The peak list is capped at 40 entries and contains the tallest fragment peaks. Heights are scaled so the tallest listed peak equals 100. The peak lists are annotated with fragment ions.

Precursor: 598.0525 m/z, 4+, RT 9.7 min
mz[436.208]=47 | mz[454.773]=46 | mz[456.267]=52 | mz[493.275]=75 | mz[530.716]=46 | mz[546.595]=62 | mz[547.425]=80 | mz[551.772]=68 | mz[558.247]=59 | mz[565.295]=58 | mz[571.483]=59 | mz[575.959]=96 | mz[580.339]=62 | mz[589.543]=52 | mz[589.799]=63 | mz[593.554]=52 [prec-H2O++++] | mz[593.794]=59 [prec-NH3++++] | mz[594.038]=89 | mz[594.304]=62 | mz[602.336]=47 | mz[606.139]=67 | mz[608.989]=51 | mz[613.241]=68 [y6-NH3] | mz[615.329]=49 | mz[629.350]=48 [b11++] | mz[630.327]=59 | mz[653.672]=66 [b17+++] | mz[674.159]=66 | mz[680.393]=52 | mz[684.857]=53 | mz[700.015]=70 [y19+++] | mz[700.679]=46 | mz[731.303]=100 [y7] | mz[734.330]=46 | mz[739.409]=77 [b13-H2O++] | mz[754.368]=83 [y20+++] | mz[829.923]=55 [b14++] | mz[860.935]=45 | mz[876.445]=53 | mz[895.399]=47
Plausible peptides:
* KYNAEKPKNAIHTYTQAGSHM [probable]
Molecular formula: C104H161N31O32S | Calculated mass: 2388.1645 Da | Explained intensity: 28% | Bond coverage: 5 of 20 | Protein match: Catalase (Cat, P24270) | Residues: 499-519 | Measured neutral mass: 2388.181 Da | Residues the ladder does not order: N3-I11, H12-Y14, T15-A17, G18-M21

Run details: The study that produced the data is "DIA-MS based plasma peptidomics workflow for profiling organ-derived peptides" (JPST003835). Sample from Mus musculus. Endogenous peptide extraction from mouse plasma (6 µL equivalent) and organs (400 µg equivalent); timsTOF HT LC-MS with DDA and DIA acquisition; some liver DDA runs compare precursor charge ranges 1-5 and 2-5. Protease treatment was omitted before the peptides were measured. Spectrometer: timsTOF HT.